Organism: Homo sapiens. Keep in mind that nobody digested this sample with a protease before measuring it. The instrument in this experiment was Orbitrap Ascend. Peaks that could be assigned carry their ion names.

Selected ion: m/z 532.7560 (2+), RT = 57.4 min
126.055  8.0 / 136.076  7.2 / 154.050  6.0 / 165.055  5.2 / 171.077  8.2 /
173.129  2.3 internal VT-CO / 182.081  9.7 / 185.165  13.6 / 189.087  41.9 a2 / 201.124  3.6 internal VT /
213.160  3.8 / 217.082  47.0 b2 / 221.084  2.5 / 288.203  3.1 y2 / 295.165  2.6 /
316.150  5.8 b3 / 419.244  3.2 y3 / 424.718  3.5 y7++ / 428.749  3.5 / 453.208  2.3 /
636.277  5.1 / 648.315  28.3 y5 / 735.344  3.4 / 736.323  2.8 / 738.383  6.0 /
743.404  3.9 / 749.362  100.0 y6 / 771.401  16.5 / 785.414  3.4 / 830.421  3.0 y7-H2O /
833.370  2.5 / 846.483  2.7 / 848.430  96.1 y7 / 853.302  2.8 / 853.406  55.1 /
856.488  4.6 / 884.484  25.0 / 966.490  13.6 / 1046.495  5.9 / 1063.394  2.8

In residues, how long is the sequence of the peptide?
Residue count: 9.

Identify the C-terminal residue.
Leucine or isoleucine, symbol L/I.

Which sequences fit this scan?
SEVTDNMRI
Reliability: 99%
Alternatives: none found
Probably co-isolated: VLDERSALY, 2+, precursor 533.28. Ions: y1 at 182.08, b2 at 213.16, y2 at 295.17, y6 at 738.38, b7 at 771.40, y7 at 853.41, b8 at 884.48, y8 at 966.49